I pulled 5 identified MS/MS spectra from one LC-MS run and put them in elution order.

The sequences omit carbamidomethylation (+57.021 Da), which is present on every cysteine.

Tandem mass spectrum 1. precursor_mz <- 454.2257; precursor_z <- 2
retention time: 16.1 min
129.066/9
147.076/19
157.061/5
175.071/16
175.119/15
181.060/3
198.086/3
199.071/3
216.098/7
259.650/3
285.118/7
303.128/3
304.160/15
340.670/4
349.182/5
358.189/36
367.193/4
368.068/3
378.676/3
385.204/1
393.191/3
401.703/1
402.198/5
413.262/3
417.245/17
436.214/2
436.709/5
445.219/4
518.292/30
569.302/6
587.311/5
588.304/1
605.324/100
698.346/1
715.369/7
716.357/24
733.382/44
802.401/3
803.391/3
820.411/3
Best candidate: SSQSTLER
Confidence: 0.99
Explained peaks: a2 (147.076); b2-H2O (157.061); b2 (175.071); y1 (175.119); internal SQ-H2O (198.086); internal SQ (216.098); y4^2 (259.650); b3-H2O (285.118); b3 (303.128); y2 (304.160); y6-H2O^2 (358.189); y6^2 (367.193); y7-H2O^2 (401.703); y7-NH3^2 (402.198); y3 (417.245); precursor-H2O^2 (445.219); y4 (518.292); y5-H2O (587.311); y5 (605.324); y6-H2O (715.369); y6-NH3 (716.357); y6 (733.382); y7-H2O (802.401); y7-NH3 (803.391); y7 (820.411)

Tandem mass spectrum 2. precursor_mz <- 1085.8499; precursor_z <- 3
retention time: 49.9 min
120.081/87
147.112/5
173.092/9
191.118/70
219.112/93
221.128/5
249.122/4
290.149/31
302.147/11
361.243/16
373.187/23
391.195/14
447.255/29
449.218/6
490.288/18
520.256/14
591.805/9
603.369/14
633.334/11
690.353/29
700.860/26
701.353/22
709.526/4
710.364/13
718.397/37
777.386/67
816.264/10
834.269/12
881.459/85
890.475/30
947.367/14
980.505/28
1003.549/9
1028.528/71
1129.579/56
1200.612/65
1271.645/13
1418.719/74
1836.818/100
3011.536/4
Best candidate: [Carbamyl]-SFTSMDSRSASHRSTRFAATFYDIETLK
Confidence: 0.90
Explained peaks: immonium F (120.081); y1 (147.112); internal AT (173.092); internal FA-CO (191.118); internal FA (219.112); internal FT-CO (221.128); internal FT (249.122); internal FAA (290.149); y3 (361.243); internal FAAT (391.195); y4 (490.288); y10-H2O^2 (591.805); y5 (603.369); y12-H2O^2 (700.860); y12-NH3^2 (701.353); y6 (718.397); y7 (881.459); y8 (1028.528); y9 (1129.579); y10 (1200.612); y11 (1271.645); y12 (1418.719)

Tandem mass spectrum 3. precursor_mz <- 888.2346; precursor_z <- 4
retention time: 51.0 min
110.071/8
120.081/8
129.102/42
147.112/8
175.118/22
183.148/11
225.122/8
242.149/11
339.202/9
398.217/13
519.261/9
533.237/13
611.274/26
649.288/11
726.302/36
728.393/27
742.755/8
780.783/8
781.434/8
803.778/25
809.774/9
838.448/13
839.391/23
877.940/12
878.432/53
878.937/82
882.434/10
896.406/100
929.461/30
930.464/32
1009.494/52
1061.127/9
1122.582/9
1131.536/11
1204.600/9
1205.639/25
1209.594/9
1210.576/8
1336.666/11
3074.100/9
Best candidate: VKVEHVVSVLEKKYPYVEVNSILGIDSAYDR via the M+1 peak
Confidence: 0.85
Explained peaks: immonium H (110.071); y1 (175.118); y5 (611.274); y6 (726.302); b19^3 (742.755); b20^3 (780.783); b21^3 (809.774); y7 (839.391); y8 (896.406); y9 (1009.494); y10 (1122.582); b21-NH3^2 (1205.639); y11 (1209.594)

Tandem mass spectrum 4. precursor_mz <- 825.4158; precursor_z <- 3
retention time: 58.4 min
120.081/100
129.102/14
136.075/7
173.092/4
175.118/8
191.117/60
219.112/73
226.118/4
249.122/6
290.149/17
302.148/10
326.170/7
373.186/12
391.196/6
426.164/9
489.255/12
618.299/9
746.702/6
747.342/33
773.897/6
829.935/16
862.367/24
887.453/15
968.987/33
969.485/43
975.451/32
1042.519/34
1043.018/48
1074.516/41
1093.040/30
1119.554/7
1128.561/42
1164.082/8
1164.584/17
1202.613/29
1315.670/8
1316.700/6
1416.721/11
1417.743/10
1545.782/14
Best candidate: FAATFYDIETLKVIDEEWQR
Confidence: 0.99
Explained peaks: immonium F (120.081); immonium Y (136.075); internal AT (173.092); y1 (175.118); a2 (191.117); b2 (219.112); internal TF (249.122); b3 (290.149); b4-H2O (373.186); b4 (391.196); internal FYD (426.164); y3 (489.255); y4 (618.299); y5 (747.342); y13^2 (829.935); y6 (862.367); y14^2 (887.453); y15^2 (968.987); y15^2+i (969.485); y7 (975.451); y16^2 (1042.519); y16^2+i (1043.018); y8 (1074.516); y17^2 (1093.040); y18-H2O^2 (1119.554); y18^2 (1128.561); y19^2 (1164.082); y19^2+i (1164.584); y9 (1202.613); y12 (1545.782)

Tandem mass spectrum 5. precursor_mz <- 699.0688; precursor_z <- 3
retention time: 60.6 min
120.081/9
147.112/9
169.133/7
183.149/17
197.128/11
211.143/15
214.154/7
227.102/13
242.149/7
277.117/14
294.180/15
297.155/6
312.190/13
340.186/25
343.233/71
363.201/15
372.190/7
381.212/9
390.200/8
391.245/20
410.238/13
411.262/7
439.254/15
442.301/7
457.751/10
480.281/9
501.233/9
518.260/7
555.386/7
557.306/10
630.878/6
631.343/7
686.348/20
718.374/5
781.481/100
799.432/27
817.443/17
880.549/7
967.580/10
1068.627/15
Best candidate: QLFEISVPLTSVPELVPVK
Confidence: 0.99
Explained peaks: immonium F (120.081); y1 (147.112); internal VP-CO (169.133); internal PL-CO (183.149); internal VP (197.128); internal PL (211.143); a2 (214.154); internal PE (227.102); b2 (242.149); internal FE (277.117); internal PLT-H2O (294.180); internal PLT (312.190); internal PEL (340.186); y3 (343.233); b3-NH3 (372.190); internal LFE (390.200); y7^2 (391.245); internal VPLT (411.262); internal VPEL (439.254); y4 (442.301); b4-NH3 (501.233); b4 (518.260); y5 (555.386); y12-H2O^2 (630.878); b5 (631.343); b6 (718.374); y7 (781.481); b7-H2O (799.432); b7 (817.443); y8 (880.549); y9 (967.580); y10 (1068.627)

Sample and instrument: Species sampled: Homo sapiens. Enzyme used for proteolysis: trypsin. Fragmentation: HCD.